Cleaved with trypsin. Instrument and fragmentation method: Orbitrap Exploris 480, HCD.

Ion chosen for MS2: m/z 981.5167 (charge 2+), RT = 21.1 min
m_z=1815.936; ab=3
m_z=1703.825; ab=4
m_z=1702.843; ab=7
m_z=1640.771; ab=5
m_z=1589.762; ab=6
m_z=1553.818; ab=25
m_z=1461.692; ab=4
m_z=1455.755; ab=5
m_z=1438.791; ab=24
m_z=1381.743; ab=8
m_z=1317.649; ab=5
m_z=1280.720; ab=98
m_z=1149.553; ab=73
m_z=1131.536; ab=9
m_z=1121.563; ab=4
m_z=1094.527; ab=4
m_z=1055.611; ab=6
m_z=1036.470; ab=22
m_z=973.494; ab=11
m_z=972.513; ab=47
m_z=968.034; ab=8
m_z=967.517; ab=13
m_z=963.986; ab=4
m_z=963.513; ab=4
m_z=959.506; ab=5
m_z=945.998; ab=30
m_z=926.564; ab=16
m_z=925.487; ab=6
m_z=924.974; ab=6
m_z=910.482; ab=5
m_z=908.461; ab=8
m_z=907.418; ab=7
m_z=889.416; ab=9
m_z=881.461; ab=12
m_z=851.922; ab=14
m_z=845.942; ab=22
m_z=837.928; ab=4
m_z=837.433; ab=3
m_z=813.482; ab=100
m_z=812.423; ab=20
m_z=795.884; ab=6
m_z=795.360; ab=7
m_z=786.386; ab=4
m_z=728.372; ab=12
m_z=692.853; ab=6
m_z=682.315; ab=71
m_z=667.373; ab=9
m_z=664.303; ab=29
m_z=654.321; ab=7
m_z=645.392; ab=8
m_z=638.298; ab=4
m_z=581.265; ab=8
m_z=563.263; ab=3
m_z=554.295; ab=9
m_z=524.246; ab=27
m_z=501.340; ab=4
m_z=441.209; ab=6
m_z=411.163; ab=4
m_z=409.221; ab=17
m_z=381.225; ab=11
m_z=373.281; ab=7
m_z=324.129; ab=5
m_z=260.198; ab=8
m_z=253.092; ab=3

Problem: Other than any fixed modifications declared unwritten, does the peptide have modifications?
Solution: Modifications to report: none.

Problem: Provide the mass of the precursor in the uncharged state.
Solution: Result 1961.019 Da; calc: (m/z − 1.00728) × 2.

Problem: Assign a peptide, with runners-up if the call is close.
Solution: LSAHDGTPQEIPAGSQLIK
Conf.: very high, 99%
Other possibilities: none close

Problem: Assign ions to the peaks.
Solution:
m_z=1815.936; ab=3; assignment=b_18+
m_z=1703.825; ab=4; assignment=none
m_z=1702.843; ab=7; assignment=b_17+
m_z=1640.771; ab=5; assignment=none
m_z=1589.762; ab=6; assignment=b_16+
m_z=1553.818; ab=25; assignment=y_15+
m_z=1461.692; ab=4; assignment=b_15+
m_z=1455.755; ab=5; assignment=none
m_z=1438.791; ab=24; assignment=y_14+
m_z=1381.743; ab=8; assignment=none
m_z=1317.649; ab=5; assignment=b_13+
m_z=1280.720; ab=98; assignment=y_12+
m_z=1149.553; ab=73; assignment=b_11+
m_z=1131.536; ab=9; assignment=b_11-H2O+
m_z=1121.563; ab=4; assignment=a_11+
m_z=1094.527; ab=4; assignment=none
m_z=1055.611; ab=6; assignment=y_10+
m_z=1036.470; ab=22; assignment=b_10+
m_z=973.494; ab=11; assignment=none
m_z=972.513; ab=47; assignment=precursor-H2O++
m_z=968.034; ab=8; assignment=none
m_z=967.517; ab=13; assignment=none
m_z=963.986; ab=4; assignment=none
m_z=963.513; ab=4; assignment=none
m_z=959.506; ab=5; assignment=none
m_z=945.998; ab=30; assignment=none
m_z=926.564; ab=16; assignment=y_9+
m_z=925.487; ab=6; assignment=none
m_z=924.974; ab=6; assignment=y_18++
m_z=910.482; ab=5; assignment=none
m_z=908.461; ab=8; assignment=b_18++
m_z=907.418; ab=7; assignment=b_9+
m_z=889.416; ab=9; assignment=b_9-H2O+
m_z=881.461; ab=12; assignment=y_17++
m_z=851.922; ab=14; assignment=b_17++
m_z=845.942; ab=22; assignment=y_16++
m_z=837.928; ab=4; assignment=y_16-NH3++ M+1
m_z=837.433; ab=3; assignment=y_16-NH3++
m_z=813.482; ab=100; assignment=y_8+
m_z=812.423; ab=20; assignment=none
m_z=795.884; ab=6; assignment=none
m_z=795.360; ab=7; assignment=none
m_z=786.386; ab=4; assignment=none
m_z=728.372; ab=12; assignment=none
m_z=692.853; ab=6; assignment=none
m_z=682.315; ab=71; assignment=b_7+
m_z=667.373; ab=9; assignment=none
m_z=664.303; ab=29; assignment=b_7-H2O+
m_z=654.321; ab=7; assignment=a_7+
m_z=645.392; ab=8; assignment=y_6+
m_z=638.298; ab=4; assignment=none
m_z=581.265; ab=8; assignment=b_6+
m_z=563.263; ab=3; assignment=b_6-H2O+
m_z=554.295; ab=9; assignment=int. PAGSQL
m_z=524.246; ab=27; assignment=b_5+
m_z=501.340; ab=4; assignment=y_4+
m_z=441.209; ab=6; assignment=int. PAGSQ
m_z=411.163; ab=4; assignment=int. SAHD
m_z=409.221; ab=17; assignment=b_4+
m_z=381.225; ab=11; assignment=a_4+
m_z=373.281; ab=7; assignment=y_3+
m_z=324.129; ab=5; assignment=int. AHD
m_z=260.198; ab=8; assignment=y_2+
m_z=253.092; ab=3; assignment=int. HD

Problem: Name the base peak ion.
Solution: The ion y_8+ accounts for m/z 813.482: the last 8 residues (PAGSQLIK), charge 1+.

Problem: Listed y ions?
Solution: y2, y3, y4, y6, y8, y9, y10, y12, y14, y15, y16, y17 and y18.

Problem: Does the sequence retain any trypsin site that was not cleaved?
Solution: No, none.

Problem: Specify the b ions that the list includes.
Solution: b4, b5, b6, b7, b9, b10, b11, b13, b15, b16, b17 and b18.